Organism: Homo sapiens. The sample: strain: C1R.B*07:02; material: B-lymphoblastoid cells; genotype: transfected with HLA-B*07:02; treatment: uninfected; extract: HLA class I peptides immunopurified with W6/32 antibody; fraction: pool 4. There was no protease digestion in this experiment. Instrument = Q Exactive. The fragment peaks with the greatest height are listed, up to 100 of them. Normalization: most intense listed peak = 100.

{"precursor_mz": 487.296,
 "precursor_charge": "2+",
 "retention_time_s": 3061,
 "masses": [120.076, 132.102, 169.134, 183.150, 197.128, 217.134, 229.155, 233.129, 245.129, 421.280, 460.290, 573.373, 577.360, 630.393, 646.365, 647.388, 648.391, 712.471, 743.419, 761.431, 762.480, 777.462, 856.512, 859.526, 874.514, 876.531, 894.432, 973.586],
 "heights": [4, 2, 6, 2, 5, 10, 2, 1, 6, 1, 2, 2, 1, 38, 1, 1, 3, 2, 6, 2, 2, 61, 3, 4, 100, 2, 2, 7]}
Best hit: VPFGLRATL (confidence 99%)
Modified residues: none; Molecular formula: C46H76N12O11; Explained intensity: 87%; Bond coverage: 6 of 8; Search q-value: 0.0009; From protein: Zinc finger protein 296 (ZNF296, Q8WUU4); Location: 452-460; Taxon: Homo sapiens; Order taken from the database: R6-T8
Interpreted peaks: 874.514 (y(8)), 777.462 (y(7)), 630.393 (y(6)), 217.134 (PF-CO internal), 973.586 (prec), 245.129 (PF internal), 169.134 (a(2)), 197.128 (b(2)), 856.512 (y(8)-H2O), 132.102 (y(1)), 573.373 (y(5)), 460.290 (y(4))